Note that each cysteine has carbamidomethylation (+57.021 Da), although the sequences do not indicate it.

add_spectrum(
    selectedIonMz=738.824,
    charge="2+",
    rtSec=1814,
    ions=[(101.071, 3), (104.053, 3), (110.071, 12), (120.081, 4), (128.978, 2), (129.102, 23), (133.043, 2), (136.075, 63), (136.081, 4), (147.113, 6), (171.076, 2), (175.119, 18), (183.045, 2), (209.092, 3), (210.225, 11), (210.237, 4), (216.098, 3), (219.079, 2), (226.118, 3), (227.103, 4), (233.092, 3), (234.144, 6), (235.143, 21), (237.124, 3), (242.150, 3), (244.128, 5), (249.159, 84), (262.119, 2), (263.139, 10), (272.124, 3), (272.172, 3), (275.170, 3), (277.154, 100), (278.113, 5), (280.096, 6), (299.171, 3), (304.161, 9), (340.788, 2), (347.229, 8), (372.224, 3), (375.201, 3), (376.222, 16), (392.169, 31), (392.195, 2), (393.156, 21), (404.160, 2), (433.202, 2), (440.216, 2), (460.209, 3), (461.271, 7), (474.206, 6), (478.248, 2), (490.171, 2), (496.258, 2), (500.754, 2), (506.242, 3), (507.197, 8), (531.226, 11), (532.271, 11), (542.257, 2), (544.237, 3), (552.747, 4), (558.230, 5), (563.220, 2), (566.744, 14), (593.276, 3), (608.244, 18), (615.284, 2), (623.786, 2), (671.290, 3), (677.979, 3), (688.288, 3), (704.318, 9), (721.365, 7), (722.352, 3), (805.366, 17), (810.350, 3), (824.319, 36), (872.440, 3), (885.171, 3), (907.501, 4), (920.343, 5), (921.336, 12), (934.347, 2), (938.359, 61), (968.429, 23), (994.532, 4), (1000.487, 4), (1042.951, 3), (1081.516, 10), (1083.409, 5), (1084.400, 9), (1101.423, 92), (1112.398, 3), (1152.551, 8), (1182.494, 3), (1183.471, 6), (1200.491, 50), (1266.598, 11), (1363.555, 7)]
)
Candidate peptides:
* LYVYNSETDGCR (firm, 99%)
PTMs: only the fixed ones; Molecular formula: C62H93N17O23S; Matched intensity: 62%; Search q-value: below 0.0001; From protein: Golgi reassembly-stacking protein 2-like (LOC116288756, A0A6P8H7J2); Observed mass: 1475.633 Da
Labelled peaks:
| m/z | ion |
|---|---|
| 133.043 | C(cam) immonium |
| 136.075 | Y immonium |
| 175.119 | y1+ |
| 235.143 | internal YV-CO |
| 249.159 | a2+ |
| 263.139 | internal YV |
| 277.154 | b2+ |
| 278.113 | internal YN |
| 376.222 | b3+ |
| 392.169 | y3+ |
| 490.171 | y4-NH3+ |
| 507.197 | y4+ |
| 608.244 | y5+ |
| 722.352 | b6-H2O+ |
| 824.319 | y7+ |
| 920.343 | y8-H2O+ |
| 921.336 | y8-NH3+ |
| 938.359 | y8+ |
| 1083.409 | y9-H2O+ |
| 1084.400 | y9-NH3+ |
| 1101.423 | y9+ |
| 1183.471 | y10-NH3+ |
| 1200.491 | y10+ |
| 1363.555 | y11+ |

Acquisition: The sample analysed here came from Actinia fragacea. Sample conditions: material: nematocysts; extract: SDT buffer protein extract, trypsin digest. The protein sample was treated with trypsin for digestion. Which instrument? Q Exactive HF.